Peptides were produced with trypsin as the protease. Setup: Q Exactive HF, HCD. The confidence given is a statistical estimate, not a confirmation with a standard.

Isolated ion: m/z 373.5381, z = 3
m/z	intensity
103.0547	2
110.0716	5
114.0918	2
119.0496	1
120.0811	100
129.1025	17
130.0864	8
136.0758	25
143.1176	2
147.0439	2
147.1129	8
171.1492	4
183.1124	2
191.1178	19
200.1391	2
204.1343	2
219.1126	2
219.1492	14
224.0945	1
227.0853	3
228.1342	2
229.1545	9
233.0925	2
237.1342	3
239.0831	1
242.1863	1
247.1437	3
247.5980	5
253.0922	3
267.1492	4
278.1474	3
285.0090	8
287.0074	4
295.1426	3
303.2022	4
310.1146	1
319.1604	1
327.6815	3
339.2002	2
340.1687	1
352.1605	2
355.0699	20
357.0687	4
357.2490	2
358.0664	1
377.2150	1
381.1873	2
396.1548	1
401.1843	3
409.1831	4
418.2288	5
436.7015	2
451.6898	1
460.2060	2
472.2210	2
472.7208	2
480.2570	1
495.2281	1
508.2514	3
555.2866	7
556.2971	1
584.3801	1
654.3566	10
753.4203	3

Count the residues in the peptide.
Residues: 10.

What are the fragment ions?
120.0811 immonium F, 191.1178 a2, 129.1025 y1-H2O, 219.1492 internal FV-CO, 654.3566 y6, 229.1545 y2-NH3, 147.1129 y1, 130.0864 y1-NH3, 555.2866 y5, 418.2288 y4, 110.0716 immonium H, 267.1492 internal FF-CO, 409.1831 internal VHDG, 303.2022 y3, 253.0922 internal HD, 327.6815 y6^2+, 278.1474 y5^2+, 247.1437 internal FV, 753.4203 y7, 237.1342 internal VH, 295.1426 internal FF, 352.1605 internal VHD, 219.1126 b2, 377.2150 y7^2+, 310.1146 internal HDG

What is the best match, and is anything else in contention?
AFFVVHDGVK, high

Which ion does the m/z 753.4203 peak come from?
The peak at m/z 753.4203 belongs to y7, i.e. the last 7 residues (VVHDGVK), charge 1+.

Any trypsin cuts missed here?
Count: 0.